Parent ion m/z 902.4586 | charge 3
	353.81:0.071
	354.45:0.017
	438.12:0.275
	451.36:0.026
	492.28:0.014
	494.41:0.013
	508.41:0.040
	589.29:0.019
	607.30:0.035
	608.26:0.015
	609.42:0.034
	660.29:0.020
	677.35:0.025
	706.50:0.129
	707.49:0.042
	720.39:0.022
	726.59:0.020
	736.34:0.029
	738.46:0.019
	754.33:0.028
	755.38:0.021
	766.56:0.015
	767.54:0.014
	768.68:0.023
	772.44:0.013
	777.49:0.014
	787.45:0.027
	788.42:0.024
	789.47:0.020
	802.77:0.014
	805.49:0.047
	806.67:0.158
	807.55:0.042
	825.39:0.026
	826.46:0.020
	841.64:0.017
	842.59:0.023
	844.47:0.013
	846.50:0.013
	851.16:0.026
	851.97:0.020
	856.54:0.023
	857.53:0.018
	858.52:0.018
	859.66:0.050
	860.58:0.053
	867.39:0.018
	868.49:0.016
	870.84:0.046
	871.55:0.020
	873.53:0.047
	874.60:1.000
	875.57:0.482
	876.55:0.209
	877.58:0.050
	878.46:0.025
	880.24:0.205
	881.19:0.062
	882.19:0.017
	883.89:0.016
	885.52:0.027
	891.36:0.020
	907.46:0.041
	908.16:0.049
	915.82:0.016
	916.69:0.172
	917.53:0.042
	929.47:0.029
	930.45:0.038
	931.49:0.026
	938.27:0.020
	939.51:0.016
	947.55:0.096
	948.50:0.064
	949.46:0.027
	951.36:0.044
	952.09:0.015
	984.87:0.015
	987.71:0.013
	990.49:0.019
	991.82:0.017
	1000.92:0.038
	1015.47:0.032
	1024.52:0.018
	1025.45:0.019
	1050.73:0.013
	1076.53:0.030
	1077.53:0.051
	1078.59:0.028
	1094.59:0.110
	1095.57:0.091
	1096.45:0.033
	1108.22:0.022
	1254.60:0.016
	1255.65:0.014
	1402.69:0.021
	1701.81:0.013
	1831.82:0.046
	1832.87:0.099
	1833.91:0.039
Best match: YSIQNAQAAFC[Carbamidomethyl]FSETIPAPTGK[TMTpro], very strong
PTMs: carbamidomethylation on C11 and a TMTpro tag on K22 | Molecular formula: C115[13C]7H186N28[15N]2O37S | Monoisotopic mass: 2704.3491 Da | Intensity explained: 63% | Cleavages seen: 10 of 21 | Protein match: Somatotropin (Gh1, P01244) | Species: Rattus norvegicus | Neutral mass: 2704.354 Da
Annotated peaks:
874.60 → y6
875.57 → y6 M+1
438.12 → y6++
880.24 → y13++
916.69 → b16++
806.67 → y12++
706.50 → y4
1094.59 → b10
947.55 → b9
1095.57 → b10 M+1
353.81 → y4++
948.50 → b9 M+1
1077.53 → b10-NH3
805.49 → b7
1831.82 → b16
707.49 → y4 M+1
508.41 → y2
930.45 → b9-NH3
609.42 → y3
1076.53 → b10-H2O
929.47 → b9-H2O
1078.59 → b10-NH3 M+1
787.45 → b7-H2O
931.49 → b9-NH3 M+1
451.36 → y1
677.35 → b6
856.54 → y6-H2O
660.29 → b6-NH3
1254.60 → b11
1255.65 → b11 M+1

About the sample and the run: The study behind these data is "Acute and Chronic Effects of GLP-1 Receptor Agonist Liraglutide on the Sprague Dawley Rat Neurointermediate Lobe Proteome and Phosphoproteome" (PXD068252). Organism(s): Rattus norvegicus. Experimental condition: material: neurointermediate lobe of pituitary; strain: Sprague Dawley; fraction: 10. Digestion of the proteins employed trypsin. Recorded with CID fragmentation (instrument: Orbitrap Fusion Lumos). Expect fragment mass errors of up to 0.5 m/z.